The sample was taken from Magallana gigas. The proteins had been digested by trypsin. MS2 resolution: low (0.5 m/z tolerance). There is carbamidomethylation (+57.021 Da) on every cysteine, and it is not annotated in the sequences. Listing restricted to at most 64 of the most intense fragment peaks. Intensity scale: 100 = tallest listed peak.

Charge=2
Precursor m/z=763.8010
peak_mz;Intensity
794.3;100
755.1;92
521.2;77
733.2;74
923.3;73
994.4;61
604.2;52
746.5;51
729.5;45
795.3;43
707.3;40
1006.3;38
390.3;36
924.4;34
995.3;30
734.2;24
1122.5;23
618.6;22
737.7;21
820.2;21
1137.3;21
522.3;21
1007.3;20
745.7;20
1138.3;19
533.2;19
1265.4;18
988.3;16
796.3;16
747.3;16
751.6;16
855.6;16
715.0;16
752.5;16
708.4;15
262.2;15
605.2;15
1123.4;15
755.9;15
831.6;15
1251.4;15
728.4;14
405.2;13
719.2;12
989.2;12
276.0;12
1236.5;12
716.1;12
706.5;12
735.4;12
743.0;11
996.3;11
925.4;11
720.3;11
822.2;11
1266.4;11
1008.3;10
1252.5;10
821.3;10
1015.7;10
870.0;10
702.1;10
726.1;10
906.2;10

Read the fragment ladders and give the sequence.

A neutral mass of 1525.587 Da follows from the precursor at m/z 763.8010 with charge 2+.

y series, C-terminal residue first, counted from water plus a proton (19.018):
y2 262.2: +243.2 = a gap that could be D + K/Q, or E + N, or G + W, or R + S
y3 390.3: +128.1 = K/Q
y4 521.2: +130.9 = M
y5 707.3: +186.1 = W
y6 794.3: +87.0 = S
y7 923.3: +129.0 = E
y8 994.4: +71.1 = A
y9 1122.5: +128.1 = K/Q
y10 1251.4: +128.9 = E
From the final y ion to the whole peptide (MH+): 275.2 = a gap that could be C(+57.02) + D, or F + K/Q, or K/Q + M(+15.99)

Reading from the N-terminal end, the b series starts at a proton (1.007):
b2 276.0: +275.0 = a gap that could be C(+57.02) + D, or F + K/Q, or K/Q + M(+15.99)
b3 405.2: +129.2 = E
b4 533.2: +128.0 = K/Q
b5 604.2: +71.0 = A
b6 733.2: +129.0 = E
b7 820.2: +87.0 = S
b8 1006.3: +186.1 = W
b9 1137.3: +131.0 = M
b10 1265.4: +128.1 = K/Q
MH+ minus water minus the last b ion: 243.2 = a gap that could be D + K/Q, or E + N, or G + W, or R + S

So far the sequence reads [275.0 Da]E(K/Q)AESWM(K/Q)[243.2 Da], with masses in place of the unread parts.

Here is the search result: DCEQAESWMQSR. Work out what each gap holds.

- DC[+57.0215]: calculated 275.058, observed 275.0
- SR: calculated 243.133, observed 243.2
Calculated mass 1525.593 Da; observed 1525.587 Da.

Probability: 99%
Fragment assignments:
794.3	y6
755.1	precursor-H2O^2
521.2	y4
733.2	b6
923.3	y7
994.4	y8
604.2	b5
795.3	y6+i
707.3	y5
1006.3	b8
390.3	y3
924.4	y7+i
995.3	y8+i
734.2	b6+i
1122.5	y9
820.2	b7
1137.3	b9
522.3	y4+i
1007.3	b8+i
533.2	b4
1265.4	b10
988.3	b8-H2O
708.4	y5+i
262.2	y2
605.2	b5+i
1123.4	y9+i
1251.4	y10
405.2	b3
989.2	b8-H2O+i
276.0	b2
706.5	y11^2
1266.4	b10+i
1252.5	y10+i
821.3	b7+i